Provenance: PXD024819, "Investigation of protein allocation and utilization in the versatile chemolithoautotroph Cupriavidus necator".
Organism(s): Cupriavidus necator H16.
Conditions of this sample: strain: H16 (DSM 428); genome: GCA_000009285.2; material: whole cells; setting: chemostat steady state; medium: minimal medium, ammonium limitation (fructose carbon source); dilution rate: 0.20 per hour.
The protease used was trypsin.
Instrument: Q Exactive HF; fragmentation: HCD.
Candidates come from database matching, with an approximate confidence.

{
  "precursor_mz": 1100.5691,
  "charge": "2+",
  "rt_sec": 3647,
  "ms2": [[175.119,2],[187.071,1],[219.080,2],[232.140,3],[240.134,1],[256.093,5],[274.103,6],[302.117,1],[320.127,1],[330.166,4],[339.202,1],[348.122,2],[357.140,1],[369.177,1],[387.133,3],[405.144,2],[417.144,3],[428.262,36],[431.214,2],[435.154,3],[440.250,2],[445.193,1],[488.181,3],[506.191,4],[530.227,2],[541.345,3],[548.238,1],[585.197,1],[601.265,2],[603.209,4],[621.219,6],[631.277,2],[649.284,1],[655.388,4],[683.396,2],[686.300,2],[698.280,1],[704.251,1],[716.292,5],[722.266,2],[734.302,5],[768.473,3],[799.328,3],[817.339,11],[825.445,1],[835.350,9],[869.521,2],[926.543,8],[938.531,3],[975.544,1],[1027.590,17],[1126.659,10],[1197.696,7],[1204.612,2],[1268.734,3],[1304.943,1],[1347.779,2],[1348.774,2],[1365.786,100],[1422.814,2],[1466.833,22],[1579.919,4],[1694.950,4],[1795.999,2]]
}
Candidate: DASMTDLTPAAVTGTLNIPVGR
Assignment confidence: high, 99%
Monoisotopic mass: 2199.1205 Da; Precursor error: +1.4 ppm; Matched intensity: 90%; Backbone bonds with an ion: 19 of 21; Source protein: Aspartate-semialdehyde dehydrogenase (asd, Q0K8H1); Order not shown by the fragments: D1-A2, P19-V20
Ion assignments:
ion	m/z
y1	175.119
b2	187.071
internal-SM	219.080
y2	232.140
internal-PAA	240.134
b3-H2O	256.093
b3	274.103
internal-SMT-H2O	302.117
internal-SMT	320.127
internal-TDL	330.166
internal-PAAV	339.202
internal-MTD	348.122
b4-H2O	387.133
b4	405.144
y4	428.262
internal-TDLT	431.214
internal-SMTD	435.154
internal-PAAVT	440.250
b5-H2O	488.181
b5	506.191
y5	541.345
b6-H2O	603.209
b6	621.219
y6	655.388
y14^2	683.396
b7-H2O	716.292
b7	734.302
y7	768.473
b8-H2O	817.339
b8	835.350
y8	869.521
y9	926.543
y10	1027.590
y11	1126.659
y12	1197.696
y13	1268.734
y14-H2O	1347.779
y14-H2O M+1	1348.774
y14	1365.786
y15	1466.833
y16	1579.919
y17	1694.950
y18	1795.999